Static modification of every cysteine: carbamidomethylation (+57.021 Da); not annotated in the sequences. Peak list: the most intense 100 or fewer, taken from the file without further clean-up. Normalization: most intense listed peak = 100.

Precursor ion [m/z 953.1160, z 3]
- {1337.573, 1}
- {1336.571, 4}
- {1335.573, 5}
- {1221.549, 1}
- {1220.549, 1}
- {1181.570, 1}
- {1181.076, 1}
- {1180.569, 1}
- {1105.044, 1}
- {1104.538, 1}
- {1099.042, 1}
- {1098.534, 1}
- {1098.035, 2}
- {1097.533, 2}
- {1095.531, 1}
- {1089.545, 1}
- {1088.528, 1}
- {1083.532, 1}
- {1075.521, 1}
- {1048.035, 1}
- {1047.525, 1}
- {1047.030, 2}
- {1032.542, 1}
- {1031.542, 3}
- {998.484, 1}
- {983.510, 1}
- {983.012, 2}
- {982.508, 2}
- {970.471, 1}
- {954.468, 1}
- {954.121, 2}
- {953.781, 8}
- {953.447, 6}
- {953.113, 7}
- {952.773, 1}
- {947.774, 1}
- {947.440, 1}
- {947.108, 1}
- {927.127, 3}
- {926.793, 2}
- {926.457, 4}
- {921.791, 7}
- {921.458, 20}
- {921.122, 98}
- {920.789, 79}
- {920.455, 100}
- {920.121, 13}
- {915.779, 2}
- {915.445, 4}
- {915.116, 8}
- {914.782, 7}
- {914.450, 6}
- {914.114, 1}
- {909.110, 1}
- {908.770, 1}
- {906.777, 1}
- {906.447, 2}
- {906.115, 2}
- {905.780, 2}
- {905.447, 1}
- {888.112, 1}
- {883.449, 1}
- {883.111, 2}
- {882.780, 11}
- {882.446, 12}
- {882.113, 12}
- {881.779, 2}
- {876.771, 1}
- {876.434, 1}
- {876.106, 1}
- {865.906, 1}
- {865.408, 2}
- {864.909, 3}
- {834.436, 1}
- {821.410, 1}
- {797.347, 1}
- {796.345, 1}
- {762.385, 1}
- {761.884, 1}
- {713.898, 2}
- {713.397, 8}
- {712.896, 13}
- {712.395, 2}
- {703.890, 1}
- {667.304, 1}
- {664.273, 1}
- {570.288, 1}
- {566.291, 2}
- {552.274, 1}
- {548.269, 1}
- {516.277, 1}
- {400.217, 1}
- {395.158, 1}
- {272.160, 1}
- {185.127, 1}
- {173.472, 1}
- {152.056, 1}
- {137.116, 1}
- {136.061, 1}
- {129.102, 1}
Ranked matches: no reliable match

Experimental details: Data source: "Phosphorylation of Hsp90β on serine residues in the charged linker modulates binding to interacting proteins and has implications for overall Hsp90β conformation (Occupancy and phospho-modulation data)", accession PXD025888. Taxon: Homo sapiens. Acquisition was done on Orbitrap Fusion.